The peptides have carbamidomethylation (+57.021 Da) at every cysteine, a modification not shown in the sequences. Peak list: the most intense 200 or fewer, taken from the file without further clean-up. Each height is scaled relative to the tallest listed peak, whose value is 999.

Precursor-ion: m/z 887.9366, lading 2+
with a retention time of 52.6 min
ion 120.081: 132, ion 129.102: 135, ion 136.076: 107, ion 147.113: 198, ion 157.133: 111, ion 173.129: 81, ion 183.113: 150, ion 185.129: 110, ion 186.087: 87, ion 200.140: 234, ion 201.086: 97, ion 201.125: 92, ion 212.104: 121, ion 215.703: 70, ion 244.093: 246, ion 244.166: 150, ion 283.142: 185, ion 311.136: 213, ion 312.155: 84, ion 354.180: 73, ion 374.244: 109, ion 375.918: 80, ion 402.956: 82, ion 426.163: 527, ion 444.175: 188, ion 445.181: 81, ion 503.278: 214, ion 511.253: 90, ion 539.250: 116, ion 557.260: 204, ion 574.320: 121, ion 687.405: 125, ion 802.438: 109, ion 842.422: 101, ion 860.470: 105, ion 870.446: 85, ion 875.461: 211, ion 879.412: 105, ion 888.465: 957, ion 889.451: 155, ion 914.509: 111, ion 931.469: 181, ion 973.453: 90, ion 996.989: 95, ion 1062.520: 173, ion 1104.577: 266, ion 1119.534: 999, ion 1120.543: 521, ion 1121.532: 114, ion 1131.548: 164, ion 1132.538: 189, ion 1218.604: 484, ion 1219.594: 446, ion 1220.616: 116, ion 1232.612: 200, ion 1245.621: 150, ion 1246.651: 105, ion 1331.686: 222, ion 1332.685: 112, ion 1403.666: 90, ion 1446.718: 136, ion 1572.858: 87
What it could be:
#1 EAGADIVGMEDLAEQVK: 0.99
Modified residues: none
Monoisotopic mass: 1773.8455 Da
Mass error: +7.4 ppm
Explained intensity: 51%
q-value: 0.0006
Precursor neutral mass: 1773.859 Da
Interpreted peaks: 1119.534 is y10 | 426.163 is b5-H2O | 1120.543 is y10+i | 1218.604 is y11 | 244.093 is internal-GAD | 1331.686 is y12 | 503.278 is y4 | 311.136 is b4-H2O | 557.260 is b6 | 147.113 is y1 | 444.175 is b5 | 931.469 is y8 | 1062.520 is y9 | 1446.718 is y13 | 129.102 is y1-H2O | 687.405 is y6 | 574.320 is y5 | 539.250 is b6-H2O | 1332.685 is y12+i | 157.133 is internal-LA-CO | 185.129 is internal-LA | 374.244 is y3 | 802.438 is y7 | 879.412 is precursor-NH3^2 | 201.086 is b2 | 445.181 is b5+i

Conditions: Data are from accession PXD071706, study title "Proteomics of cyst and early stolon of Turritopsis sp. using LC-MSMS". Recorded for this sample: organism: Turritopsis sp; material: early stolon; treatment: mechanical injury. Cleaved with trypsin. MS/MS on LTQ Orbitrap, fragmentation by HCD.